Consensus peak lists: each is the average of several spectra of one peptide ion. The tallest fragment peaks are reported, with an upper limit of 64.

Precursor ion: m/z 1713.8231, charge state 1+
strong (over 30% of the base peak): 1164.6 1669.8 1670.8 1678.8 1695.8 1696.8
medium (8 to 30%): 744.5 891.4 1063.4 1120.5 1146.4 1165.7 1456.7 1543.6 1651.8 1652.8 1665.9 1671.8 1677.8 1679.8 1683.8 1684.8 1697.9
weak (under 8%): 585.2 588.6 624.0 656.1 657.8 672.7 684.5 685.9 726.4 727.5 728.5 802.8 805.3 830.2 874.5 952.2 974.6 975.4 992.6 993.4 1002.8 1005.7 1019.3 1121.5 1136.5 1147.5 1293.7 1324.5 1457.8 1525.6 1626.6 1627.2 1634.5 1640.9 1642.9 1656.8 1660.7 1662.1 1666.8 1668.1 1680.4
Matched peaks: p-H2O at 1695.8 | y11 at 1164.6 | y7 at 744.5 | y13 at 1456.7 | y11 13C at 1165.7 | y10 at 1063.4 | y14 at 1543.6 | y11-H2O at 1146.4 | y8 at 891.4 | y13 13C at 1457.8 | y11-H2O 13C at 1147.5
ID: GISYETATFPWAASGR [secure, 98%]
Elemental formula: C78H112N20O24; Calculated monoisotopic mass: 1712.8158 Da; Species: Escherichia coli; Residues whose order the peaks leave open: G1-I2, Y4-E5, A7-T8, P10-R16

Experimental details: The origin of the sample is Escherichia coli. Fragmented by CID. Fragment m/z values are accurate only to about 0.5.